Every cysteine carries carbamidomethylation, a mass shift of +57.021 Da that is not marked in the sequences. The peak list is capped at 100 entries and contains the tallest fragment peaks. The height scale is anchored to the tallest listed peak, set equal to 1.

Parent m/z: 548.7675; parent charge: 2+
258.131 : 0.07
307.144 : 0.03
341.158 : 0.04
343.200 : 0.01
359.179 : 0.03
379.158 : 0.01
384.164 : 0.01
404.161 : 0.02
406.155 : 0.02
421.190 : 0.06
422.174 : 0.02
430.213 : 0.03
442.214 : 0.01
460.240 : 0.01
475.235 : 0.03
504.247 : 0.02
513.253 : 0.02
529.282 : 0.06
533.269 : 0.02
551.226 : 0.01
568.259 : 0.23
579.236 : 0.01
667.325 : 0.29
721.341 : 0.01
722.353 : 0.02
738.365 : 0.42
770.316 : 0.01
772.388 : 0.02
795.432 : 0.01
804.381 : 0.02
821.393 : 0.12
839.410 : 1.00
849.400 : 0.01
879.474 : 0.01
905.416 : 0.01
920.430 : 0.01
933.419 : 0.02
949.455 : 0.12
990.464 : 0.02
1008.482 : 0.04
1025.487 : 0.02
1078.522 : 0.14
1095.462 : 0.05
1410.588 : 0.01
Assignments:
307.144 y2 +CK
421.190 y3 +N
568.259 y4 +F
667.325 y5 +V
738.365 y6 +A
839.410 y7 +T
1025.487 y8 +W
513.253 y8(2+)
359.179 b3 +AWT
430.213 b4 +A
529.282 b5 +V
404.161 y3-NH3
551.226 y4-NH3
721.341 y6-NH3
821.393 y7-H2O
1008.482 y8-NH3
504.247 y8-H2O(2+)
341.158 b3-H2O
772.388 b7-H2O
Top candidate: AWTAVFNCK [0.99]
Modifications: only the fixed ones
Precursor error: +3.0 ppm
Share of listed intensity explained: 78%
Order not shown by the fragments: C8-K9

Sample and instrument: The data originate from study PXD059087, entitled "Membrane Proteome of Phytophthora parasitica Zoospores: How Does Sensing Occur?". In terms of species, the sample is from Phytophthora nicotianae. Experimental condition: material: zoospore flagella membrane fraction; time: zoospore stage; medium: V8 liquid medium, then 2% water agar for 7 days, zoospores released in water; extract: membrane-enriched (Mem-PER), SDS-PAGE gel band in-gel tryptic digest. Enzyme used for proteolysis: trypsin. The spectra were recorded on timsTOF Pro.